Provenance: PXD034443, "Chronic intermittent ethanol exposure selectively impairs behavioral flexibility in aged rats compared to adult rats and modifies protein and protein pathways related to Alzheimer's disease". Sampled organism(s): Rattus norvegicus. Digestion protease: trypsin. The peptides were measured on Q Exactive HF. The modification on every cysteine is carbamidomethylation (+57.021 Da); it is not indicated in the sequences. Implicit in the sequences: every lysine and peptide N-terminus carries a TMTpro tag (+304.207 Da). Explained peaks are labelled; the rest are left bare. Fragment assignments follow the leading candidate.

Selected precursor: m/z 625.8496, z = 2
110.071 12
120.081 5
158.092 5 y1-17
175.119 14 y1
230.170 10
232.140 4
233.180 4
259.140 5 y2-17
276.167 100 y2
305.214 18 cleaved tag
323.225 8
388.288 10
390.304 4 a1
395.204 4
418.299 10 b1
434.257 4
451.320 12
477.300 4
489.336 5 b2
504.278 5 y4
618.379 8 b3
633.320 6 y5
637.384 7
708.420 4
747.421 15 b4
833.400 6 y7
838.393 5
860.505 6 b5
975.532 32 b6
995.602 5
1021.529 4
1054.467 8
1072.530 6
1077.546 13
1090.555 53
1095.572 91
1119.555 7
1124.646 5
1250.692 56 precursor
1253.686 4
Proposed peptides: {"LAEELDTR": "near certain, 99%"}
Mods: only the fixed ones; Precursor mass error: +0.6 ppm; Explained intensity: 50%; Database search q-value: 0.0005; Order not shown by the fragments: none